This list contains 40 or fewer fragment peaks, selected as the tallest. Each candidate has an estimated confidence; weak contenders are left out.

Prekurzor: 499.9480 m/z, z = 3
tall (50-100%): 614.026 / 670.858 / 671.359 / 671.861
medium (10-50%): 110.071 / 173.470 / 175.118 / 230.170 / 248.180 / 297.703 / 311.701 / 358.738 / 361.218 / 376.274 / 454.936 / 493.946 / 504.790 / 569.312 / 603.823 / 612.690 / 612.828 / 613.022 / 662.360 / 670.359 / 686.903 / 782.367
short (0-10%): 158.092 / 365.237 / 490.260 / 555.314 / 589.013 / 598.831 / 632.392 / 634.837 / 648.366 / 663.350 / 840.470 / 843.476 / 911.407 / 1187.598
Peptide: (+229.16)-K(+229.16)EYEESVR [secure]
Modifications: a TMT 6/10/11-plex tag on the N-terminus and a TMT 6/10/11-plex tag on K1 | Calculated mass: 1496.8241 Da | Backbone bonds with an ion: 6 of 7 | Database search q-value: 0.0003 | Organism: Chaetomium thermophilum | Measured neutral mass: 1496.822 Da
Annotated peaks: 158.092: y1-NH3 | 175.118: y1 | 230.170: cleaved tag | 358.738: b2++ | 361.218: y3 | 490.260: y4 | 493.946: p-H2O+++ | 504.790: b4++ | 569.312: b5++ | 603.823: b6-H2O++ | 612.828: b6++ | 662.360: b7++ | 782.367: y6 | 911.407: y7

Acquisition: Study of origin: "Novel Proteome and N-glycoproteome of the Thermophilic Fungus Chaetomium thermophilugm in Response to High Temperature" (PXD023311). Derived from Thermochaetoides thermophila. Experimental condition: strain: CGMCC 3.17990; material: mycelium; medium: CCM medium; time: 3 days growth; temperature: 30, 50 and 55 °C mixed in one TMT set; fraction: 7. Digestion: trypsin. The fragmentation method was HCD, and the measurements were made on Q Exactive Plus.